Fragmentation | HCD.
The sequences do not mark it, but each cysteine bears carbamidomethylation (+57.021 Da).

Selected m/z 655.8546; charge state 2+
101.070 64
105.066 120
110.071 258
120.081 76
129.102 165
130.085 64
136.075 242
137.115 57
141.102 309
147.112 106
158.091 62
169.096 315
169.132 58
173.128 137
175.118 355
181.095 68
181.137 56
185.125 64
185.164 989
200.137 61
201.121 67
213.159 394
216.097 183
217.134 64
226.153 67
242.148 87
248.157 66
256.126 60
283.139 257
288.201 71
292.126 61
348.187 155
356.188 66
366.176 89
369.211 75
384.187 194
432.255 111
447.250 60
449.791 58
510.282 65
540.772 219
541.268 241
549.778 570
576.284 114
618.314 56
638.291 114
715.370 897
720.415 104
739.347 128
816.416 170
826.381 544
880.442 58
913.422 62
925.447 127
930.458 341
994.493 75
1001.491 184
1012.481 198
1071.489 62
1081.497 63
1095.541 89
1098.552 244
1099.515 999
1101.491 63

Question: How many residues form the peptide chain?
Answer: Its length is 14 residues.

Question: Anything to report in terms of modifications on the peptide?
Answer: None.

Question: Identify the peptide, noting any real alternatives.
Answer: VLPANTPGNVGSGK
Confidence in the match: 99%

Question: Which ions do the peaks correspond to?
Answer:
| m/z | ion |
|---|---|
| 129.102 | y1-H2O |
| 130.085 | y1-NH3 |
| 141.102 | internal PA-CO |
| 147.112 | y1 |
| 169.096 | internal PA |
| 185.164 | a2 |
| 213.159 | b2 |
| 216.097 | internal NT |
| 256.126 | internal TPG |
| 283.139 | internal PAN |
| 348.187 | y4 |
| 384.187 | internal PANT |
| 447.250 | y5 |
| 540.772 | y12-H2O^2 |
| 541.268 | y12-NH3^2 |
| 549.778 | y12^2 |
| 618.314 | y7 |
| 715.370 | y8 |
| 816.416 | y9 |
| 930.458 | y10 |
| 1001.491 | y11 |
| 1098.552 | y12 |

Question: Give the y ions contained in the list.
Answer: y1, y4, y5, y7, y8, y9, y10, y11 and y12.

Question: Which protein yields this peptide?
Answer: Oxysterol-binding protein 1 (OSBP, P22059), residues 327 to 340.

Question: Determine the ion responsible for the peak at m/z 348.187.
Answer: The annotation at m/z 348.187 is y4, which stands for the last 4 residues (GSGK), charge 1+.